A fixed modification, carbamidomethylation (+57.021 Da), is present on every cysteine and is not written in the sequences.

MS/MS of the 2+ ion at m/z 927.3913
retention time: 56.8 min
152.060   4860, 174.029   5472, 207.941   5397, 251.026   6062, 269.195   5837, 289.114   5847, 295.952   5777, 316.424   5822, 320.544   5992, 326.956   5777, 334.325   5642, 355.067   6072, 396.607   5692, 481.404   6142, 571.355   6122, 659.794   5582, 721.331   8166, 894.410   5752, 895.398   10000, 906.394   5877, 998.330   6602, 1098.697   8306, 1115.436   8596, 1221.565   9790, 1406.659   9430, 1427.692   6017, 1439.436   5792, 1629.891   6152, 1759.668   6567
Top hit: NAM(ox)DNASK(succ)NAGDM(ox)INR, good, 90%
Mods: oxidation on M3, succinylation on K8 and oxidation on M13 | Monoisotopic mass: 1852.7680 Da | Bond coverage: 4 of 15 | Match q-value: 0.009 | Protein's organism: Saccharomyces cerevisiae | Neutral mass: 1852.768 Da | Order taken from the database: N1-D4, N5-A6, S7-K8, N9-A10, G11-R16
Assigned peaks: 721.331 y(6), 895.398 prec-CH4SO^2+, 906.394 y(8), 1115.436 b(10)-H2O, 1221.565 y(10), 1406.659 y(12)

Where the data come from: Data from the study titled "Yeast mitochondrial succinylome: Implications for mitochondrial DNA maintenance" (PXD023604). The material is from Saccharomyces cerevisiae. The study maps lysine succinylation of proteins in purified mitochondria of Saccharomyces cerevisiae. Mitoplasts from wild type and an LSC1 deletion strain (succinyl-CoA ligase subunit) were analysed in biological triplicates, with anti-succinyllysine enrichment and a protein background aliquot. Sample details: material: mitochondria (mitoplasts); genotype: wild type; extract: anti-succinyllysine enrichment. The proteins were cleaved with trypsin. The peptide ions were fragmented by HCD; the mass spectrometer was LTQ Orbitrap Elite.